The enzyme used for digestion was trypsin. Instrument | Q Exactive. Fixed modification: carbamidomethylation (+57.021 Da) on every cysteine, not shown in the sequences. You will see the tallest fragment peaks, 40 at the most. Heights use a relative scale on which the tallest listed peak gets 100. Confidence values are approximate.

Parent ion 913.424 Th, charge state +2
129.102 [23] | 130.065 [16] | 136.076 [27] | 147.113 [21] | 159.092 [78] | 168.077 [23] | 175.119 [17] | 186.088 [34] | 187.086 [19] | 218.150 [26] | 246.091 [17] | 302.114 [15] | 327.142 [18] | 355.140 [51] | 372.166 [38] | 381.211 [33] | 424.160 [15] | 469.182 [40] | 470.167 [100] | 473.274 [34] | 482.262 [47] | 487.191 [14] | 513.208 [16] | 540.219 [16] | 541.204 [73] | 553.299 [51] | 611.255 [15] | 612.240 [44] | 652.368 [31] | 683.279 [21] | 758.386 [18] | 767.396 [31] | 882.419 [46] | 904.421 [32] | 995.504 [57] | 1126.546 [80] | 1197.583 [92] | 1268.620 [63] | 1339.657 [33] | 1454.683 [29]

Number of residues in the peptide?
It contains 17 residues.

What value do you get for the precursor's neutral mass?
1824.833 Da, calculated as (m/z − 1.00728) × 2.

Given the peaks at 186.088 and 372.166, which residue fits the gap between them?
The two peaks differ by 186.078; this matches tryptophan (W), residue mass 186.079.

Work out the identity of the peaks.
129.10 = y1-H2O, 136.08 = imm Y, 147.11 = y1, 159.09 = imm W, 168.08 = b2-H2O, 186.09 = b2, 218.15 = y2, 302.11 = internal-WD, 355.14 = b3-NH3, 372.17 = b3, 381.21 = y3, 469.18 = b4-H2O, 470.17 = b4-NH3, 482.26 = y4, 487.19 = b4, 540.22 = b5-H2O, 541.20 = b5-NH3, 553.30 = y5, 611.26 = b6-H2O, 612.24 = b6-NH3, 652.37 = y6, 683.28 = b7-NH3, 767.40 = y7, 882.42 = y8, 904.42 = precursor-H2O(2+), 995.50 = y9, 1126.55 = y10, 1197.58 = y11, 1268.62 = y12, 1339.66 = y13, 1454.68 = y14

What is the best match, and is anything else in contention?
QGWDAAAMLDDVATYAK (0.99)

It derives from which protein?
Dehydrogenase (FRAAL3793, Q0RJ76), residues 257 to 273.

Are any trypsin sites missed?
The peptide contains none.